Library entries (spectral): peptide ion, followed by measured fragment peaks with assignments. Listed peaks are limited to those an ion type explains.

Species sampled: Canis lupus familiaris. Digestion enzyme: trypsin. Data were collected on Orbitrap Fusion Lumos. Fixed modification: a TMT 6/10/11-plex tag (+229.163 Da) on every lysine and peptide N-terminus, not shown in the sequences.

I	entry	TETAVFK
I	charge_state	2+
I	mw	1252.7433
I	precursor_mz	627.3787
m/e,Relative intensity %,ion
230.170,100,cleaved tag
331.218,13,b1
376.276,58,y1
460.260,11,b2
523.345,20,y2
561.309,12,b3
622.414,13,y3
632.345,25,b4
693.452,7,y4
731.414,19,b5
794.497,12,y5
860.469,8,b6-H2O
878.480,15,b6
923.538,6,y6
Probability correct: 99%

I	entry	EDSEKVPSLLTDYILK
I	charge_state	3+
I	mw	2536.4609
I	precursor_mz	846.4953
m/e,Relative intensity %,ion
230.170,100,cleaved tag
359.213,19,b1
376.276,70,y1
474.239,66,b2
489.359,78,y2
602.445,53,y3
657.363,18,b8-NH3 2+
722.416,21,b9 2+
765.508,65,y4
877.985,31,b12-H2O 2+
880.537,21,y5
981.587,25,y6
1032.630,25,y14 2+
1047.572,88,b5
1094.675,33,y7
1118.647,90,a6
1146.640,57,b6
1330.728,62,b8
1391.830,62,y10
1556.898,39,b10
1772.972,64,b12
Probability correct: 99%

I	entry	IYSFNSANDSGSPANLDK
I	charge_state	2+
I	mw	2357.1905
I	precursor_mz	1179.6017
m/e,Relative intensity %,ion
230.170,100,cleaved tag
315.259,46,a1
343.254,60,b1
376.276,83,y1
491.304,22,y2
506.319,33,b2
593.352,23,b3
718.430,28,y4
740.421,19,b4
854.464,25,b5
886.522,55,y6
941.494,16,b6
1030.577,22,y8
1117.609,20,y9
1171.090,14,precursor-NH3 2+
1241.600,19,b9
Probability correct: 99%

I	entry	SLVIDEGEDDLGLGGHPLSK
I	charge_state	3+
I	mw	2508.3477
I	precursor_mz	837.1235
m/e,Relative intensity %,ion
110.071,29,immonium H
230.170,37,cleaved tag
252.108,7,int. GGH
317.202,13,b1
376.275,24,y1
430.286,25,b2
463.307,28,y2
529.355,37,b3
576.393,7,y3
642.440,19,b4
673.445,100,y4
757.467,25,b5
831.455,7,precursor-NH3 3+
886.506,9,b6
943.531,7,b7
1302.627,15,b10
1454.727,7,b12-H2O
1472.719,7,b12
Probability correct: 99%

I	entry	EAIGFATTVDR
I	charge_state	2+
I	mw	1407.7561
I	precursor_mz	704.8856
m/e,Relative intensity %,ion
112.087,7,immonium R-NH3
120.081,14,immonium F
158.092,15,y1-NH3
175.119,61,y1
230.170,100,cleaved tag
273.120,14,y2-NH3
331.218,20,a1
359.212,28,b1
402.254,10,a2
430.251,32,b2
490.262,9,y4
543.334,20,b3
600.356,23,b4
747.424,28,b5
818.465,21,b6
866.444,24,y8
979.527,21,y9
1050.563,34,y10
1234.644,12,b10
Probability correct: 99%

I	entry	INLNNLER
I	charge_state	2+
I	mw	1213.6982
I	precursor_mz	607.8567
m/e,Relative intensity %,ion
158.092,9,y1-NH3
175.118,62,y1
228.134,12,int. NL
230.170,100,cleaved tag
243.134,8,int. LE
287.135,8,y2-NH3
304.161,9,y2
315.259,32,a1
342.178,5,int. NLN
343.254,27,b1
457.298,43,b2
514.261,9,y4-NH3
531.290,5,y4
542.387,10,a3
570.382,31,b3
599.344,24,precursor-NH3 2+
628.305,7,y5-NH3
645.329,7,y5
684.425,32,b4
758.414,8,y6
770.473,12,a5
798.467,58,b5
855.436,9,y7-NH3
872.460,42,y7
883.552,9,a6
911.554,10,b6
1040.595,25,b7
Probability correct: 99%